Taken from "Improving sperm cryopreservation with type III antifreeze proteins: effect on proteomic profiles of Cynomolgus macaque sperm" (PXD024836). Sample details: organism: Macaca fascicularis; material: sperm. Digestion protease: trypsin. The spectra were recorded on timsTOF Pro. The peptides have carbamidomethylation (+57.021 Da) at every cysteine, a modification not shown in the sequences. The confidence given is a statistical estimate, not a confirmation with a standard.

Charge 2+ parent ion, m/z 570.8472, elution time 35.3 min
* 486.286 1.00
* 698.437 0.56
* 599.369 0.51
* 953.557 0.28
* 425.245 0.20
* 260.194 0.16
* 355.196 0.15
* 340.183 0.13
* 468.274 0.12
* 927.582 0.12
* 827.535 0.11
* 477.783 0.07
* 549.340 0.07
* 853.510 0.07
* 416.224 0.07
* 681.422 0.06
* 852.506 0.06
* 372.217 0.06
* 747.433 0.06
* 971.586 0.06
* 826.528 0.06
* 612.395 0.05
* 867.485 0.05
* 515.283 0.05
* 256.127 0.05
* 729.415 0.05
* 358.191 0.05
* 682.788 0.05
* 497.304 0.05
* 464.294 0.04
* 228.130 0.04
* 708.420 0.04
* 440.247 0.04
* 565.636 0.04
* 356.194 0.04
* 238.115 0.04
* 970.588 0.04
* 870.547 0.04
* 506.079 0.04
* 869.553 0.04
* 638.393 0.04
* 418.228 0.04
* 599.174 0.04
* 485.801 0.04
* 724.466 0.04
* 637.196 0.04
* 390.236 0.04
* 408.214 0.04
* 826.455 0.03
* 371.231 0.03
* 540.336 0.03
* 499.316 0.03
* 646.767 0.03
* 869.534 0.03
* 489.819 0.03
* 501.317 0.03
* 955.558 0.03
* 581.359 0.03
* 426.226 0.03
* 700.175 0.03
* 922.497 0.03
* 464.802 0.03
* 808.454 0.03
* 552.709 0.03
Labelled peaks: 260.194: y2; 486.286: y4; 599.369: y5; 698.437: y6; 869.534: y7; 970.588: y8; 485.801: y8^2; 371.231: y3-18; 468.274: y4-18; 581.359: y5-18; 852.506: y7-17; 953.557: y8-17; 425.245: b4-18; 426.226: b4-17; 340.183: internal-IPE; 372.217: internal-VTK(+43.01)
Candidate: AVTK(+43.01)VIPELK
ID confidence: 80%
Also possible: (+43.01)-AVTKVIPELK (10%)
These differ only in where the modification sits.
Observed mass: 1139.680 Da